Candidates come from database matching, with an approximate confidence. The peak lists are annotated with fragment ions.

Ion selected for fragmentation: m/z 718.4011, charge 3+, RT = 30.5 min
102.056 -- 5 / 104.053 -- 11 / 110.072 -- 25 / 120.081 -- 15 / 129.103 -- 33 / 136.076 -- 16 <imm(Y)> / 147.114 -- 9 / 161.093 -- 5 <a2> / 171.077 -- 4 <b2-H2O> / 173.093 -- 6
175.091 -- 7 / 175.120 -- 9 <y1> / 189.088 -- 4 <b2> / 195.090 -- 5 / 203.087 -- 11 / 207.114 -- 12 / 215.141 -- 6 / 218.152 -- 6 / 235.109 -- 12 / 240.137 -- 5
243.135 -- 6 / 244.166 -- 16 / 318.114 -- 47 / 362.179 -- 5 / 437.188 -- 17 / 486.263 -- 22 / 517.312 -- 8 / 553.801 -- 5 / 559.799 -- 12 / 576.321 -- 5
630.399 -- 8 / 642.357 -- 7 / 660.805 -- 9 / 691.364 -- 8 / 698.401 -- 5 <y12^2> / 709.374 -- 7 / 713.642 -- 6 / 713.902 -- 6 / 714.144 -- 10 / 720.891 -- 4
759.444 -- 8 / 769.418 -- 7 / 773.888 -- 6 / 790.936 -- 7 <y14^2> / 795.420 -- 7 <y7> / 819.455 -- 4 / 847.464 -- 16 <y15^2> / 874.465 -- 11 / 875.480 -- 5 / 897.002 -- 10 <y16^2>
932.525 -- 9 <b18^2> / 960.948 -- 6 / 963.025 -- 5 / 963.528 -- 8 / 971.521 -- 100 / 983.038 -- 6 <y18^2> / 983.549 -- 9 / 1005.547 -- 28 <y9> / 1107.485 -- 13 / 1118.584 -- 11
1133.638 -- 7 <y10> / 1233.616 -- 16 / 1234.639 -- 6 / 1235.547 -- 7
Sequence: TSTAVLNAYVKPIAASYIDR
Certainty: highly likely
Modified residues: none; Formula: C97H157N25O30; Calculated monoisotopic mass: 2152.1528 Da; Precursor mass error: +13.3 ppm; Backbone bonds with an ion: 10 of 19; Taxon: Acididesulfobacillus acetoxydans; Precursor neutral mass: 2152.181 Da
Another precursor seems to contribute: MADFPDEISLAAR (2+), giving b2 203.087, b3 318.114, y5 517.312, y6 630.399, y7 759.444, y8 874.465, y9 971.521, y10 1118.584, y11 1233.616

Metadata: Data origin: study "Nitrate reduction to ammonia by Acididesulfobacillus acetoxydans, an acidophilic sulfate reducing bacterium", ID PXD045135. Sample from Acididesulfobacillus acetoxydans. Conditions of this sample: strain: DSM 29876; material: cells; medium: anoxic basal medium with glycerol and yeast extract; time: mid-exponential phase; treatment: nitrate as electron acceptor (20 mM nitrate). Enzymatic digestion was performed using trypsin. Spectra from Orbitrap Exploris 480, fragmentation method HCD.